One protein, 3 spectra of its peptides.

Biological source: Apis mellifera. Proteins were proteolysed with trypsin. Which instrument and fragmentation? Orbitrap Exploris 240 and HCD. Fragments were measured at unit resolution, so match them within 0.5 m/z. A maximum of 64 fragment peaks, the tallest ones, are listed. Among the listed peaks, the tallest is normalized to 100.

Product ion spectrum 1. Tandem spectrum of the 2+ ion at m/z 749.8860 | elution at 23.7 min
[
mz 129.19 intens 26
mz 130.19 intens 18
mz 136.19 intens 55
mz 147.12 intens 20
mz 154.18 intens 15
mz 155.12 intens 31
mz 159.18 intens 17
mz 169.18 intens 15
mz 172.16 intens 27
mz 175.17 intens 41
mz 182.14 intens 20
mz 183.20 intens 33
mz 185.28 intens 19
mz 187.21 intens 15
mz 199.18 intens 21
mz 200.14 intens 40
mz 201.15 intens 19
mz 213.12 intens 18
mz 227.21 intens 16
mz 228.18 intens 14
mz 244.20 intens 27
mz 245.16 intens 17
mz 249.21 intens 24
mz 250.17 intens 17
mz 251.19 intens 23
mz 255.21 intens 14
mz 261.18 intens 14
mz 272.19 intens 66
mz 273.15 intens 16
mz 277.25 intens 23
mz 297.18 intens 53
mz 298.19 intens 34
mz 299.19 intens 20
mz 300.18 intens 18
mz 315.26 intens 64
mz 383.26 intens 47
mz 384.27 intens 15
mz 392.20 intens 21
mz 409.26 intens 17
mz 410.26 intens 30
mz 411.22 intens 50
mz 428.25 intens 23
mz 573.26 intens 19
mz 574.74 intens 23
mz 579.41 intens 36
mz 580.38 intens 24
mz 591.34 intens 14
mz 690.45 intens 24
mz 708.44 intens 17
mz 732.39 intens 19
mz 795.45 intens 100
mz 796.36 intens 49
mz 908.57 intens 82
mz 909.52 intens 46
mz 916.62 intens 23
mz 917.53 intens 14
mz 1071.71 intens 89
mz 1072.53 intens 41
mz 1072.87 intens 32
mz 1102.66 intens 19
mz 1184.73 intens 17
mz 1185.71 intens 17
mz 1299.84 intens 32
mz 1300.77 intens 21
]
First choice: QADIYISEGLHPR - secure
What each peak is:
795.45	y7
1071.71	y9
908.57	y8
272.19	y2
315.26	b3
136.19	Imm-Y
297.18	b3-H2O
411.22	b4-NH3
796.36	y7+i
909.52	y8+i
1072.53	y9+i
175.17	y1
200.14	b2
579.41	y5
183.20	b2-NH3
1299.84	y11
410.26	b4-H2O
172.16	a2
690.45	y6-H2O
428.25	b4
1300.77	y11+i
392.20	y3-NH3
182.14	b2-H2O
573.26	b5-H2O
708.44	y6
1184.73	y10
409.26	y3
591.34	b5
255.21	y2-NH3

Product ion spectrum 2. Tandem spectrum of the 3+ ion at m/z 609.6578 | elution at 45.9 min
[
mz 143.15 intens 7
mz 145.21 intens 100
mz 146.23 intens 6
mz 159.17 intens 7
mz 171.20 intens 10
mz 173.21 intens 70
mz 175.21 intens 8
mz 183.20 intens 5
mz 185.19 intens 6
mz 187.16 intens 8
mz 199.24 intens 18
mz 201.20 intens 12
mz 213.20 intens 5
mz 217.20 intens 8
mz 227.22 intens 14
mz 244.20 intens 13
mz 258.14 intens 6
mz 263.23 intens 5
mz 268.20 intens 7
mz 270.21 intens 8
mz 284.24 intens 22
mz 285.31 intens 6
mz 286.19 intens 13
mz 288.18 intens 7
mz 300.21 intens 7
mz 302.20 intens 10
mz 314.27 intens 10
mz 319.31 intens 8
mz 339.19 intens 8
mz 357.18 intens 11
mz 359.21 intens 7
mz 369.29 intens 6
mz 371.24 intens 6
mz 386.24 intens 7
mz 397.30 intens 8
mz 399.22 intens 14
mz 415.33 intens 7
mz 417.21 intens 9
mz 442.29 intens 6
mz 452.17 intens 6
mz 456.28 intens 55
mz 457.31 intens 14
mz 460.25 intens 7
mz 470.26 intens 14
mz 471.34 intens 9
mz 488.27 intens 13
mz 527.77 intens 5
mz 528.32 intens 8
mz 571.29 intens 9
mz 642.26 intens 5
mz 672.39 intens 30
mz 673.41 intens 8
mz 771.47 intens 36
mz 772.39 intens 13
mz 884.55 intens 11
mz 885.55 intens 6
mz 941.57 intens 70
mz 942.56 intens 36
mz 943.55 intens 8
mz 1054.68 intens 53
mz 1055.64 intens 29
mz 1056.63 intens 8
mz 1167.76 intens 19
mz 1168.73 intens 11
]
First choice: TAADTSLILGIVTDHGSR - secure
What each peak is:
145.21	a2
941.57	y9
173.21	b2
456.28	y4
1054.68	y10
771.47	y7
942.56	y9+i
672.39	y6
1055.64	y10+i
1167.76	y11
227.22	b3-NH3
457.31	y4+i
286.19	y5^2
772.39	y7+i
244.20	b3
1168.73	y11+i
884.55	y8
302.20	y3-NH3
571.29	y5
319.31	y3
175.21	y1
673.41	y6+i
386.24	y7^2
359.21	b4
460.25	b5
442.29	b5-H2O
885.55	y8+i
527.77	y10^2

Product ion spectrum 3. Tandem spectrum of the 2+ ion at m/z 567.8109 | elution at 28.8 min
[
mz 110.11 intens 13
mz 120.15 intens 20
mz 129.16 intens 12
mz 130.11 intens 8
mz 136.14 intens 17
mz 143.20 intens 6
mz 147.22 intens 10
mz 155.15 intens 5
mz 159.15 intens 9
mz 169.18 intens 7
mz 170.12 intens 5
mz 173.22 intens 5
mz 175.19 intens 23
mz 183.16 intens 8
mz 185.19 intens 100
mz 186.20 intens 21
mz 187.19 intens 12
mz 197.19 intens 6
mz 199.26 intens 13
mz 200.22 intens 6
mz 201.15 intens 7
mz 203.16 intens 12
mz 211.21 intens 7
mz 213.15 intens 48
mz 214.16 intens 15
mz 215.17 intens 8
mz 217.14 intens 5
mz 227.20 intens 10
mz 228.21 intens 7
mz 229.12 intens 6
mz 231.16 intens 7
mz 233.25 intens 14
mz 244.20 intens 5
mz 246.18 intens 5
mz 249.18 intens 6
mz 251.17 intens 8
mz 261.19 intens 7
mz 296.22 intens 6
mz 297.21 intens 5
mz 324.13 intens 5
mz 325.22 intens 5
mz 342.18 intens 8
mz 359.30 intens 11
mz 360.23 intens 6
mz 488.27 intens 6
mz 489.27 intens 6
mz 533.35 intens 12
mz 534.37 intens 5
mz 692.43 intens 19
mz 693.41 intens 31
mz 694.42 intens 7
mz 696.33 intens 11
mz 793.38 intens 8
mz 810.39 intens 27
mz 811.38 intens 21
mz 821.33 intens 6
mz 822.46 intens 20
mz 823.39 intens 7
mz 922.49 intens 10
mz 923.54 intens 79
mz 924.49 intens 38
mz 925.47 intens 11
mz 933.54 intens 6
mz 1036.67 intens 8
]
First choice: VLTEGFELAR - secure
What each peak is:
185.19	a2
213.15	b2
175.19	y1
120.15	Imm-F
692.43	y6
359.30	y3
922.49	y8
342.18	y3-NH3
488.27	y4
296.22	b3-H2O
246.18	y2

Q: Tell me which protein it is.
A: T-complex protein 1 subunit zeta (LOC551295, A0A7M7ML72).

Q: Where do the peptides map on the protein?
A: QADIYISEGLHPR (105-117), VLTEGFELAR (118-127), TAADTSLILGIVTDHGSR (200-217).

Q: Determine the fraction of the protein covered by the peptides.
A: The peptides cover 41 of the 531 residues, i.e. 8%.